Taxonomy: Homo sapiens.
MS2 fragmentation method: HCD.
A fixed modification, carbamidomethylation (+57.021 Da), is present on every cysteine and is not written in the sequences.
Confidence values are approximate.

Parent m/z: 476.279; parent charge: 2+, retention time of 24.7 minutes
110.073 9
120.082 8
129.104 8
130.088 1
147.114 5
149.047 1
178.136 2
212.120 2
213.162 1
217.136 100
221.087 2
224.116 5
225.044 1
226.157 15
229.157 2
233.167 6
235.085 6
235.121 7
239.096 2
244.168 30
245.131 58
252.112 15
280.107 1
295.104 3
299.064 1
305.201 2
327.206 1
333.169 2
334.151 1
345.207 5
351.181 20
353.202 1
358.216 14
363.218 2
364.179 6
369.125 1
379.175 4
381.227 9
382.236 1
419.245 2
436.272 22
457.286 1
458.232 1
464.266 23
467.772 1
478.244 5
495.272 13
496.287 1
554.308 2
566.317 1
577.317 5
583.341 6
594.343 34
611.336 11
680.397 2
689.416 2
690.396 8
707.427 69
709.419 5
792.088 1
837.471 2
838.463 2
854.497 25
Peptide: PFIVNHPK, 0.99
Mods: none | Chemical formula: C46H70N12O10 | Calculated mass: 950.5338 Da | Matched intensity: 82% | Backbone bonds with an ion: 7 of 7 | Order not fixed by the main ion series: none
Identified fragments:
147.114: y1
244.168: y2
381.227: y3
495.272: y4
594.343: y5
707.427: y6
854.497: y7
245.131: b2
358.216: b3
457.286: b4
129.104: y1-H2O
130.088: y1-NH3
226.157: y2-H2O
363.218: y3-H2O
478.244: y4-NH3
577.317: y5-NH3
690.396: y6-NH3
837.471: y7-NH3
554.308: b5-NH3
217.136: a2
213.162: int(IV)
224.116: int(NH-CO)
235.121: int(HP)
252.112: int(NH)
327.206: int(IVN)
351.181: int(VNH)
464.266: int(IVNH)
110.073: immonium H
120.082: immonium F